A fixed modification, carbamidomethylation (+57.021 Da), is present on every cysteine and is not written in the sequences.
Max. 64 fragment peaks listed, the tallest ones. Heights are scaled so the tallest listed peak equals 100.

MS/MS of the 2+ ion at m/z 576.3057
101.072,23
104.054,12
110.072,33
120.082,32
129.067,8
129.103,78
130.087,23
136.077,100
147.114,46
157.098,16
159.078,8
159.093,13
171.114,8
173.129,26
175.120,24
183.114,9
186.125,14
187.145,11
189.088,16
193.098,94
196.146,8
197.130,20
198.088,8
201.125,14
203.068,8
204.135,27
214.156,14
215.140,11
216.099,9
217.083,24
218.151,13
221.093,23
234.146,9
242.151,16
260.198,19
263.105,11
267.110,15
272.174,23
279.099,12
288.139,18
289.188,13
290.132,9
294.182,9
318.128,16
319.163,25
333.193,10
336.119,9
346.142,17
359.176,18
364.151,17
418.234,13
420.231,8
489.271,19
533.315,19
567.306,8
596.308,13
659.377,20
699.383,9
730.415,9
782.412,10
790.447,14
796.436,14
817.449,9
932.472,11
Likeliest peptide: QLQSVSSQFK, very likely, 90%
PTMs: none
Share of listed intensity explained: 22%
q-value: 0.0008
From protein: Casein kinase II subunit beta (CKB2, A0A1D8PNI6)
Measured neutral mass: 1150.597 Da
Ion assignments: 147.114 -> y(1) +K, 294.182 -> y(2) +F, 596.308 -> y(5) +SSQ, 782.412 -> y(7) +SV, 242.151 -> b(2) +QL, 129.103 -> y(1)-H2O, 130.087 -> y(1)-NH3, 101.072 -> a(1), 214.156 -> a(2), 567.306 -> parent-H2O²⁺, 120.082 -> imm F
Another precursor seems to contribute: GYDSAGIAVDGK, charge 2, m/z 576.78; its peaks: 204.135 -> y(2), 221.093 -> b(2), 319.163 -> y(3), 336.119 -> b(3), 418.234 -> y(4), 489.271 -> y(5), 659.377 -> y(7), 730.415 -> y(8), 817.449 -> y(9), 932.472 -> y(10)

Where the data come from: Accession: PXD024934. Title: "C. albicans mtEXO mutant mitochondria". The sample material stems from Candida albicans. Experimental condition: material: isolated mitochondria; extract: FASP trypsin digest. The protease here was trypsin. Fragmentation by HCD; spectra measured on LTQ Orbitrap Elite.